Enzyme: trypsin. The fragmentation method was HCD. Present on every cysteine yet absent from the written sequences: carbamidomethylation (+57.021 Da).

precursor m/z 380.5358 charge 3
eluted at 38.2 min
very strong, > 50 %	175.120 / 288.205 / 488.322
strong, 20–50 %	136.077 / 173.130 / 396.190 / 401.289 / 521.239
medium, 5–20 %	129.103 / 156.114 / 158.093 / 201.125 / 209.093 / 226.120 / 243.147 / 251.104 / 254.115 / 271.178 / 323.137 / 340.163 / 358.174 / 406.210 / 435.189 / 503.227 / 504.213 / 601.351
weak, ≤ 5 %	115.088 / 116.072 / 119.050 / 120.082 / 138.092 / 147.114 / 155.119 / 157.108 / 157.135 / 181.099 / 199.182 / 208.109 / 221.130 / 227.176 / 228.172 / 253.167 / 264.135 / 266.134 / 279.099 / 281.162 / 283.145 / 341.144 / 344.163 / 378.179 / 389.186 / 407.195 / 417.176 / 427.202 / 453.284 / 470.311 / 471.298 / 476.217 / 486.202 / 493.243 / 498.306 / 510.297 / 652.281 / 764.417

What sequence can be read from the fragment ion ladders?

Neutral mass 1138.586 Da (precursor m/z 380.5358, 3+).

y series, read from the C-terminus, starting from water plus a proton (19.018):
y1 175.120: +156.102 = R
y2 288.205: +113.085 = L/I
y3 401.289: +113.084 = L/I
y4 488.322: +87.033 = S
Between the last y ion and the whole peptide (MH+): 651.27 = a stretch of undetermined residues

Reading from the N-terminal end, the b series starts at a proton (1.007):
b2 243.147: +242.140 = possibly E + L/I, or K + N
b3 358.174: +115.027 = D
b4 521.239: +163.065 = Y
b5 652.281: +131.042 = M

Putting the steps together: [242.140 Da]DYMSLLR. This is not a full sequence. L is written for L/I.

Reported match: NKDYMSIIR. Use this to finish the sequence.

242.140 = NK (calculated 242.138)
The whole peptide comes to 1138.580 Da, against 1138.586 measured.

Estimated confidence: very high
Annotated peaks:
136.077: Imm-Y
157.108: y1-H2O
158.093: y1-NH3
173.130: internal-SI-CO
175.120: y1
199.182: internal-II-CO
201.125: internal-SI
226.120: b2-NH3
227.176: internal-II
243.147: b2
251.104: internal-DY-CO
271.178: y2-NH3
279.099: internal-DY
288.205: y2
340.163: b3-H2O
341.144: b3-NH3
358.174: b3
401.289: y3
407.195: internal-KDY
470.311: y4-H2O
471.298: y4-NH3
488.322: y4
493.243: a4
503.227: b4-H2O
504.213: b4-NH3
521.239: b4
601.351: y5-H2O
652.281: b5
764.417: y6-H2O